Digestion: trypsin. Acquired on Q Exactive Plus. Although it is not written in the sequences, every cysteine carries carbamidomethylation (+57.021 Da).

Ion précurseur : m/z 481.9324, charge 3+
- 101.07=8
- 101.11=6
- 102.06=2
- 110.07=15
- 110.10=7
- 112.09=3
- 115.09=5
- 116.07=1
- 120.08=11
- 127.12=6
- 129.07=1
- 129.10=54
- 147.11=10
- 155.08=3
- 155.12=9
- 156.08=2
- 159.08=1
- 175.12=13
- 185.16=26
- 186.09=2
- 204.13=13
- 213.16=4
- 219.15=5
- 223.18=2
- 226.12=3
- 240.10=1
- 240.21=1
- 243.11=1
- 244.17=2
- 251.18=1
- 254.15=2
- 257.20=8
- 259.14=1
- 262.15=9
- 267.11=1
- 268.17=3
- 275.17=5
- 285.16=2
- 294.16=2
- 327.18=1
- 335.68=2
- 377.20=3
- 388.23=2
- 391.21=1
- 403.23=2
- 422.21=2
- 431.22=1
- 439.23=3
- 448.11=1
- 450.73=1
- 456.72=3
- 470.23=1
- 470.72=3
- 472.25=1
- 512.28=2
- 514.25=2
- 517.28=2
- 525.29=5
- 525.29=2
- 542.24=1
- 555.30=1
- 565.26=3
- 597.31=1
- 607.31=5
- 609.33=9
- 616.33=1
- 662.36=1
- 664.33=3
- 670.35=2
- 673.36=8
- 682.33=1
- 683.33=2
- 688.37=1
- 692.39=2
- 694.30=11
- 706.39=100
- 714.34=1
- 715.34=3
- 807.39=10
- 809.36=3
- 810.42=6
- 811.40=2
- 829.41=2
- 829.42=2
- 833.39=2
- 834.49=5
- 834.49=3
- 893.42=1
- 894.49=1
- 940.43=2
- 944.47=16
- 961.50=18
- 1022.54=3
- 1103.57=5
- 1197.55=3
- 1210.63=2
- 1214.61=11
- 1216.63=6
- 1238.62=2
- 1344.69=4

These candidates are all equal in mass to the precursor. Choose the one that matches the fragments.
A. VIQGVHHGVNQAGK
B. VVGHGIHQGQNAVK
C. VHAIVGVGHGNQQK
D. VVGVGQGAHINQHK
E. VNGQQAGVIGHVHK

Option: A; peptide: VIQGVHHGVNQAGK. Matched b and y ion counts: 10 for A, 2 for B, 7 for C, 2 for D and 2 for E.

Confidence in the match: 99%
Ion assignments: 101.07 Imm-Q, 101.11 Imm-K, 110.07 Imm-H, 129.10 y1-H2O, 147.11 y1, 185.16 a2, 204.13 y2, 213.16 b2, 259.14 y5++, 275.17 y3, 285.16 QGV internal, 294.16 GVH internal, 403.23 y4, 512.28 b10-H2O++, 517.28 y5, 673.36 y7, 810.42 y8, 1103.57 y11, 1214.61 y12-NH3
Likely also present: KKPGIYTR, 2+, precursor 481.79. Ions: 175.12 y1, 257.20 b2, 439.23 y3, 609.33 y5, 706.39 y6, 834.49 y7